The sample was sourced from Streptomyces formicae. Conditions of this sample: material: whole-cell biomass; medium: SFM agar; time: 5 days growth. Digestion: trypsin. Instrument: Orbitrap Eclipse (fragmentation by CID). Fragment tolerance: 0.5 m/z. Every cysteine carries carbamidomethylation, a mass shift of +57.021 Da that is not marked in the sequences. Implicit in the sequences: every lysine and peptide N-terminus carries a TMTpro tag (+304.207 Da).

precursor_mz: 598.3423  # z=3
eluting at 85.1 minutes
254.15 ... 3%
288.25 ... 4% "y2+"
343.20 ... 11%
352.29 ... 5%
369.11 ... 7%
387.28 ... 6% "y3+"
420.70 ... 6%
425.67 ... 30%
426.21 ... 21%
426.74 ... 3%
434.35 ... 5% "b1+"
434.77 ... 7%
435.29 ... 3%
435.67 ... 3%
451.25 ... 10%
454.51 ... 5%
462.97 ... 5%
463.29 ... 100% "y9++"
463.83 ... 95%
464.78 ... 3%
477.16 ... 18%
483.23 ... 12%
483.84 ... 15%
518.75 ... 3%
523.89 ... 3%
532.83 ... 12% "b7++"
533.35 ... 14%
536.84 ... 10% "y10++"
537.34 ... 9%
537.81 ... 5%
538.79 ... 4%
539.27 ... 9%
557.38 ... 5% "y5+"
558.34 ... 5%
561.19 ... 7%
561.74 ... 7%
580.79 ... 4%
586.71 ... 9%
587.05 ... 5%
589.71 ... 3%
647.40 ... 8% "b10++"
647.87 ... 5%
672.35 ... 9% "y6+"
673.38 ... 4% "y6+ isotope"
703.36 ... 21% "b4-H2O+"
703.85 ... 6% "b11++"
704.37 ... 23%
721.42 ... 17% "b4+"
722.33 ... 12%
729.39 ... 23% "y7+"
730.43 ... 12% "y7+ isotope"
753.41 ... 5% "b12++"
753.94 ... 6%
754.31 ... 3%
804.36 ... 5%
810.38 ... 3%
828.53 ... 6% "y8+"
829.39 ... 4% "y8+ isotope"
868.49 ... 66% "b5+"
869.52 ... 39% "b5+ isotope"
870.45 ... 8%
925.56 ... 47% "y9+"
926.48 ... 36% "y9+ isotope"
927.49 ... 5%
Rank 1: EISSFPVGDGIVLR (confidence 99%)
Mods: only the fixed ones
Molecular formula: C75[13C]7H134N18[15N]2O24
Calculated mass: 1792.0055 Da
Precursor mass error: -0.3 ppm
Share of listed intensity explained: 51%
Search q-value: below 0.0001
Source protein: DNA topoisomerase 1 (topA, A0A291QD26)
Position in protein: 632-645
Taxon: Streptomyces formicae
Precursor neutral mass: 1792.005 Da
Order not fixed by the main ion series: I2-S4, L13-R14